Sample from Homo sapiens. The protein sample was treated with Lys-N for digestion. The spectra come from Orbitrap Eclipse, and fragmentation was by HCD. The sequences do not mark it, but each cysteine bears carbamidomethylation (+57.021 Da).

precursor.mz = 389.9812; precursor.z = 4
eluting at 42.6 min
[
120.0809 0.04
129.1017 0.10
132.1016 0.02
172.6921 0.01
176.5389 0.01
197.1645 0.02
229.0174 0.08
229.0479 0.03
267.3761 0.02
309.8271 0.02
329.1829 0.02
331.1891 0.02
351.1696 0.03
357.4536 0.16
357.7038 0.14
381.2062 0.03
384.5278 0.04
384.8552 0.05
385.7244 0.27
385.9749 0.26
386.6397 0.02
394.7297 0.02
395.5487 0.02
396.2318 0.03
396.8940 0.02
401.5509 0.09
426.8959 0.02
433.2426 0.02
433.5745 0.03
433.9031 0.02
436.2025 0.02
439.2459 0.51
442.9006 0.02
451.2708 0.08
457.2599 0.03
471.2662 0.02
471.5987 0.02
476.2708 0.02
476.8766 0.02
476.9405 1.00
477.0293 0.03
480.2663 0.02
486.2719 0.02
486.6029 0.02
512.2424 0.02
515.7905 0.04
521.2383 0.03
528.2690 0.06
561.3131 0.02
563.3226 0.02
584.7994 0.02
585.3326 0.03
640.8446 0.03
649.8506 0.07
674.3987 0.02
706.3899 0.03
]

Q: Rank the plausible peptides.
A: KLEREARICRLL (prob. 99%)

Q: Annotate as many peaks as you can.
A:
ion	m/z
y1	132.1016
y4	561.3131
y5	674.3987
y7++	451.2708
y8++	515.7905
y9+++	396.2318
y10+++	439.2459
y11+++	476.9405
y9-NH3++	585.3326
y10-NH3++	649.8506
y11-NH3++	706.3899
precursor-NH3++++	385.7244
precursor-NH3++++ isotope	385.9749

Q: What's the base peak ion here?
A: The peak at m/z 476.9405 is the ion y11+++, which here means the last 11 residues (LEREARICRLL), charge 3+.

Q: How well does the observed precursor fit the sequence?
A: theoretical_mz=389.9818; error=-1.5 ppm.

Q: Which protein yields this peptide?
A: Calcium/calmodulin-dependent protein kinase type II subunit beta (CAMK2B, Q13554), residues 57 to 68 (other genes whose proteins hold it: 3).

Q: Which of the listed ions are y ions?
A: y1, y4, y5, y7, y8, y9, y10 and y11.